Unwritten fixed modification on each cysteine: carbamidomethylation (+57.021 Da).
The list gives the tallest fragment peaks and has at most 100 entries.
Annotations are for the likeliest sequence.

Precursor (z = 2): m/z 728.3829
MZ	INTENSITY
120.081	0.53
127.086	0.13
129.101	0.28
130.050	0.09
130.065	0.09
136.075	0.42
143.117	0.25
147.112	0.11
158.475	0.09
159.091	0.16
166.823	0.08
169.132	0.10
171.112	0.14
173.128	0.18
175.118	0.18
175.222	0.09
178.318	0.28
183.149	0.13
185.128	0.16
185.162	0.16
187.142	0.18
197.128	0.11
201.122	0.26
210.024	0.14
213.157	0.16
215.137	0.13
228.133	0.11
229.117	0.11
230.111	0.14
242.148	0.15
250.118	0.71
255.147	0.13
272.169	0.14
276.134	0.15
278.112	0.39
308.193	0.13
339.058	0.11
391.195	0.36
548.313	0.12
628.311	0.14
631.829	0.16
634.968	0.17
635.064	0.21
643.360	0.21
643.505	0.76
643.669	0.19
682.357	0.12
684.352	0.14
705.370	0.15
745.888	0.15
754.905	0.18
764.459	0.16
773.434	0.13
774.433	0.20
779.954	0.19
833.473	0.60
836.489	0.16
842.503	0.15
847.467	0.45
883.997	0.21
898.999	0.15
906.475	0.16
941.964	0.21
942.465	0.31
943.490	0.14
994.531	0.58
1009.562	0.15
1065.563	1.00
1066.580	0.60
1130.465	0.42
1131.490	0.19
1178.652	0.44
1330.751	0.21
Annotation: 175.118 (y1+ +R), 272.169 (y2+ +P), 548.313 (y4+ +YL), 847.467 (y7+ +GLE), 994.531 (y8+ +F), 1065.563 (y9+ +A), 1178.652 (y10+ +I), 278.112 (b2+ +NY), 391.195 (b3+ +I), 255.147 (y2-NH3+), 250.118 (a2+), 276.134 (int. AFG), 120.081 (imm. F), 136.075 (imm. Y)
Leading candidate: NYIAFGLEYLPR
Probability correct: 99%
Alternatives: -
Modified residues: none
Backbone bonds with an ion: 7 of 11
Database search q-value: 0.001
Precursor neutral mass: 1454.751 Da

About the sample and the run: The protease here was trypsin. Instrument: LTQ Orbitrap Elite; fragmentation: HCD.